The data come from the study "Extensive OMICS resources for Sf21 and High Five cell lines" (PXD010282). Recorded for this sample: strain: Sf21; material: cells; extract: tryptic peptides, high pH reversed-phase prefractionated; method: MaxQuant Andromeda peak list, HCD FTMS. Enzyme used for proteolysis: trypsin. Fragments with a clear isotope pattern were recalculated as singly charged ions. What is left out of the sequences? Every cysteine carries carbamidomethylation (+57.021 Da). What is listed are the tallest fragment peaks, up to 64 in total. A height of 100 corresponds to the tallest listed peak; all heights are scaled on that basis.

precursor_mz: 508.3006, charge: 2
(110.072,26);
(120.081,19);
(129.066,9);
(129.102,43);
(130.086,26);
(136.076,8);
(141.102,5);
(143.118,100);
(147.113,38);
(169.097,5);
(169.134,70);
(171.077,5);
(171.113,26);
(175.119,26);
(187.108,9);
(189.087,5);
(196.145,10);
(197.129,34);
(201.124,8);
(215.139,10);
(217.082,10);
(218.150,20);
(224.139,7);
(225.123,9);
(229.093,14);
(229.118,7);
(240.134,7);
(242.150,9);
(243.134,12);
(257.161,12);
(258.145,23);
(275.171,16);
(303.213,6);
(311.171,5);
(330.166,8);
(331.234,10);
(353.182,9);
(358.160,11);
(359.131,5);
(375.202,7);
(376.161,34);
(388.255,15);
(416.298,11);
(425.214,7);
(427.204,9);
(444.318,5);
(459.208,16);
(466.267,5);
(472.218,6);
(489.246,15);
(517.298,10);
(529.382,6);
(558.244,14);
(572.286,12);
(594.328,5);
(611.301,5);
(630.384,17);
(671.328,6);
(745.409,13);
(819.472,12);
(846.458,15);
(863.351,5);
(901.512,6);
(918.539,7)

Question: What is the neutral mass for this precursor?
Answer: Applying (m/z − 1.00728) × 2 yields 1014.587 Da.

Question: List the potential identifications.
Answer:
- PVNNFLIAK: near certain, 99%

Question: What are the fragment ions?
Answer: 120.08 is imm F, 129.10 is y1-H2O, 130.09 is y1-NH3, 147.11 is y1, 169.13 is a2, 197.13 is b2, 201.12 is y2-NH3, 218.15 is y2, 311.17 is b3, 331.23 is y3, 375.20 is int NFL, 376.16 is int NNF, 425.21 is b4, 444.32 is y4, 489.25 is int NNFL, 572.29 is b5, 819.47 is y7, 901.51 is y8-NH3, 918.54 is y8

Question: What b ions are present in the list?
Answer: b2, b3, b4 and b5.

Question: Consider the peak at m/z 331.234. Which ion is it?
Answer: m/z: 331.234 | Ion: y3 | Description: the last 3 residues (IAK), charge 1+

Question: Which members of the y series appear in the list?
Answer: y1, y2, y3, y4, y7 and y8.

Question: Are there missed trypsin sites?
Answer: None present.